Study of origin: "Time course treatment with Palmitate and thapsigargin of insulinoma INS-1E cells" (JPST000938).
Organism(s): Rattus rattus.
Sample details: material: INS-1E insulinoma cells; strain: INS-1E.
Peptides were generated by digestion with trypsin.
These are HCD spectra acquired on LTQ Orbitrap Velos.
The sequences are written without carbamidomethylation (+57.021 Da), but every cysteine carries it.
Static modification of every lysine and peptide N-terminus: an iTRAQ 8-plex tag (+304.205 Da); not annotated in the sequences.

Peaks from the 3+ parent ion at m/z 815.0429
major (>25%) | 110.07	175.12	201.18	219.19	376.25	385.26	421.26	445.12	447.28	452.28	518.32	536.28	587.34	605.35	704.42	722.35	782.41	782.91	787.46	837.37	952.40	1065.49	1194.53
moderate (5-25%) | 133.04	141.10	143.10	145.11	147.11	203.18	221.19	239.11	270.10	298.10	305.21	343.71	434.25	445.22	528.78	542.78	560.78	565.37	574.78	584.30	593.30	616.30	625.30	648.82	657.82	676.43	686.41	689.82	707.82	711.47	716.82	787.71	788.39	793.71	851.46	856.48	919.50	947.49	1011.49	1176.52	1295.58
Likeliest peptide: AAASVM[Oxidation]CHTELDDADDFVR
Match confidence: firm
Theoretical neutral mass: 2442.1098 Da
Precursor mass error: -1.2 ppm
Matched intensity: 67%
Cleavages seen: 16 of 18
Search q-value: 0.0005
Order not shown by the fragments: A14-D15, F17-V18
Peaks accounted for:
110.07,immonium H
133.04,immonium C(cam)
175.12,y1
239.11,int(HT)
270.10,int(CH-CO)
298.10,int(CH)
305.21,cleaved tag
376.25,b1
421.26,y3
447.28,b2
518.32,b3
536.28,y4
574.78,b8++
587.34,b4-H2O
605.35,b4
616.30,b9-H2O++
625.30,b9++
676.43,a5
686.41,b5-H2O
689.82,b10++
704.42,b5
707.82,y12-H2O++
716.82,y12++
722.35,y6
787.46,b6-CH4SO
793.71,parent-CH4SO+++
837.37,y7
851.46,b6
947.49,b7-CH4SO
952.40,y8
1011.49,b7
1065.49,y9
1176.52,y10-H2O
1194.53,y10
1295.58,y11